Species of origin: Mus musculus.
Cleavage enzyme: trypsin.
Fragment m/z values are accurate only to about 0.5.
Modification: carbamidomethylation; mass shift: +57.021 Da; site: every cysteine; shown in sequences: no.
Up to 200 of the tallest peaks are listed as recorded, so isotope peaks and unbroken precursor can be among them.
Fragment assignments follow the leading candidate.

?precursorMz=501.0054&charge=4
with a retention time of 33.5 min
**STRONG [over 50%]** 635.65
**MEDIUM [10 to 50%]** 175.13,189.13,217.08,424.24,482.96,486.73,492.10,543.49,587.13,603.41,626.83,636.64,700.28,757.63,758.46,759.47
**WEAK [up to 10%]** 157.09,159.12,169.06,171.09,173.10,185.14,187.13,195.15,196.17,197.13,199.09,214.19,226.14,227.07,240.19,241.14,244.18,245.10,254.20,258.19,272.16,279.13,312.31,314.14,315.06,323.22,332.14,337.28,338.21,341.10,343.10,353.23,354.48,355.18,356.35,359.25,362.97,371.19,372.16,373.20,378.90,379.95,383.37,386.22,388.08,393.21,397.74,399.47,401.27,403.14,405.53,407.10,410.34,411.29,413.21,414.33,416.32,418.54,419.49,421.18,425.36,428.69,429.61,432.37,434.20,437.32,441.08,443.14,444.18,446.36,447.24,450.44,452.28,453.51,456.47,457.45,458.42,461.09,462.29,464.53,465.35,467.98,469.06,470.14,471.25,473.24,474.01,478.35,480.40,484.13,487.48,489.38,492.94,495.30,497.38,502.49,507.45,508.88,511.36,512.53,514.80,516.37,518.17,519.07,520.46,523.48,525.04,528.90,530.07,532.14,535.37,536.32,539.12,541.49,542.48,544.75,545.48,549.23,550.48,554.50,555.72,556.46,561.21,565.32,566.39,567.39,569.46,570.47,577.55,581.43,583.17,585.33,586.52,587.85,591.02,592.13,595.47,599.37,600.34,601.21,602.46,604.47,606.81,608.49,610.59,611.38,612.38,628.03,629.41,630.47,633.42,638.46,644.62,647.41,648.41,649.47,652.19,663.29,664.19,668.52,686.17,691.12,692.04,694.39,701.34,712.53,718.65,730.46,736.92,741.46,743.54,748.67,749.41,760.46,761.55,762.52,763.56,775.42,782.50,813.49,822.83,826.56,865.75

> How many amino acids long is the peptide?
It has 18 residues.

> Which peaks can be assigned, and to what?
- 175.13: y_1 +R
- 486.73: y_8²⁺
- 543.49: y_9²⁺ +L
- 587.13: y_10²⁺ +S
- 635.65: y_11²⁺ +P
- 424.24: y_11³⁺
- 700.28: y_12²⁺ +E
- 757.63: y_13²⁺ +D
- 603.41: b_6
- 691.12: y_12-H2O²⁺
- 604.47: b_6 isotope

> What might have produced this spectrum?
#1 GDVSEDEPSLGRLNQTKR, 0.99

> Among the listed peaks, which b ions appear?
b6.